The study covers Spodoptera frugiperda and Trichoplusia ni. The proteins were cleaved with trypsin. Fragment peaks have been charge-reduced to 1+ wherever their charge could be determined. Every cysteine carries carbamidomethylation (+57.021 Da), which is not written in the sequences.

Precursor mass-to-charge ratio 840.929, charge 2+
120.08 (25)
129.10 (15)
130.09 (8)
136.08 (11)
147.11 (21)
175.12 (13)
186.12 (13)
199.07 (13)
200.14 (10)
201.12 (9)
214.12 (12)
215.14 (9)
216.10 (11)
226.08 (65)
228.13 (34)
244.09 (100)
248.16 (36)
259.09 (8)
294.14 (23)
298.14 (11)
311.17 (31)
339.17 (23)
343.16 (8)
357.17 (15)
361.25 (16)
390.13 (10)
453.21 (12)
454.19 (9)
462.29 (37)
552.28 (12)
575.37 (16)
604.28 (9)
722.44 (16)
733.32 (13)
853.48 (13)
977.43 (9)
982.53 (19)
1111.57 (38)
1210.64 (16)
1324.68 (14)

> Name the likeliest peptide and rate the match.
ENINVEEMFLTITK (confident)

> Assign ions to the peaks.
imm(F) at 120.08; y1-H2O at 129.10; y1-NH3 at 130.09; y1 at 147.11; int NV-CO at 186.12; int NI-CO at 200.14; int NV at 214.12; int LT at 215.14; a2 at 216.10; b2-H2O at 226.08; int NI at 228.13; b2 at 244.09; y2 at 248.16; int EE at 259.09; b3-H2O at 339.17; int NVE at 343.16; b3 at 357.17; y3 at 361.25; int EEM at 390.13; b4-H2O at 453.21; b4-NH3 at 454.19; y4 at 462.29; b5-H2O at 552.28; y5 at 575.37; y6 at 722.44; y7 at 853.48; y8 at 982.53; y9 at 1111.57; y10 at 1210.64; y11 at 1324.68

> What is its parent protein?
Ras-related protein Rab-35 (LOC118274477, A0A2H1V4Y7, Spodoptera frugiperda), residues 153 to 166; the same sequence is also encoded elsewhere (other genes: 1).

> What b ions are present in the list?
b2 and b3.